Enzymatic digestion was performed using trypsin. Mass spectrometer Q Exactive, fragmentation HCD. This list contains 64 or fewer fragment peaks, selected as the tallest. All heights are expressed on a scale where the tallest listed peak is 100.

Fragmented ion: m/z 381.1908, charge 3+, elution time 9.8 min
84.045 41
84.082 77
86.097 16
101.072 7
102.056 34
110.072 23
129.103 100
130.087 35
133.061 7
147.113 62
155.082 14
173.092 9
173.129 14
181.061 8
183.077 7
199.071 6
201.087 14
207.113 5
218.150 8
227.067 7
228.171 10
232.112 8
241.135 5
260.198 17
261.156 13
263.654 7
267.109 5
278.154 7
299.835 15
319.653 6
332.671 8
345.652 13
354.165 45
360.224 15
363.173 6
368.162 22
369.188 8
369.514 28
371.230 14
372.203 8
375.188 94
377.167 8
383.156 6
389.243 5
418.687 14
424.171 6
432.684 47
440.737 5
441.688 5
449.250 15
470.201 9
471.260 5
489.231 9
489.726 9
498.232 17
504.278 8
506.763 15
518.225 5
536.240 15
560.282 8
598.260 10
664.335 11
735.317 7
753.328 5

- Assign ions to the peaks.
  y1 147.113; y2 260.198; y3 389.243; y4^2 263.654; y7^2 449.250; y7^3 299.835; y8^2 506.763; b6 753.328; b6^2 377.167; b7^2 441.688; b8^2 498.232; y1-H2O 129.103; y1-NH3 130.087; y3-H2O 371.230; y7-NH3^2 440.737; b2-H2O 227.067; b4-H2O 470.201; b5-H2O 598.260; b6-H2O 735.317; b6-H2O^2 368.162; b7-H2O^2 432.684; b8-H2O^2 489.231; a1 102.056; precursor-H2O^3 375.188; int. HE 267.109; imm E-H2O 84.045; imm K-NH3 84.082; imm L/I 86.097; imm Q 101.072; imm H 110.072

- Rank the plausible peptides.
  EDSRQHELK
How sure: very strong